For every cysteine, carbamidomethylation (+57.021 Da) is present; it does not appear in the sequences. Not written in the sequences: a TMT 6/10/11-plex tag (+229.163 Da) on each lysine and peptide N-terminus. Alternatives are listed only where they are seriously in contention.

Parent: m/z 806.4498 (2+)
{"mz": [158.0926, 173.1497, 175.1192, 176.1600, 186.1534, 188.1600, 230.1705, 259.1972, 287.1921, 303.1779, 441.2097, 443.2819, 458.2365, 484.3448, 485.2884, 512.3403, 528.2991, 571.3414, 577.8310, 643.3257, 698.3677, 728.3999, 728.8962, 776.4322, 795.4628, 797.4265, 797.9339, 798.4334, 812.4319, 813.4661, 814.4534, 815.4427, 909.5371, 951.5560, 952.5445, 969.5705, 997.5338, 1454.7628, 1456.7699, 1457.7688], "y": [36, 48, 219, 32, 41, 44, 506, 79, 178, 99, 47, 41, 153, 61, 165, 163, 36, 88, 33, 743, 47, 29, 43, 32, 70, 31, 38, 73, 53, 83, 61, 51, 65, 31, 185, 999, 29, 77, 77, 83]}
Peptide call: GPSGDPGKPGER, probable
Calculated mass: 1610.8782 Da | Mass error: +4.2 ppm | Share of listed intensity explained: 75% | From protein: Collagen alpha-2(I) chain (Col1a2, Q01149) | Position in protein: 505-516 | Taxon: Mus musculus
Labelled peaks:
969.5705 → y7
643.3257 → b5
230.1705 → intact tag
175.1192 → y1
952.5445 → y7-NH3
287.1921 → b1
485.2884 → y7(2+)
512.3403 → internal PGK
458.2365 → y4
259.1972 → a1
795.4628 → internal PGKPGE
441.2097 → y4-NH3
443.2819 → a3
797.9339 → p-NH3(2+)
158.0926 → y1-NH3
528.2991 → b4
577.8310 → b8(2+)
951.5560 → y7-H2O

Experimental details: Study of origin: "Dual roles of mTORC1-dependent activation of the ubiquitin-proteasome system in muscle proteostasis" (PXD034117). Source organism: Mus musculus. Recorded for this sample: material: skeletal muscle. Digestion was done with trypsin. These spectra were measured on Q Exactive HF.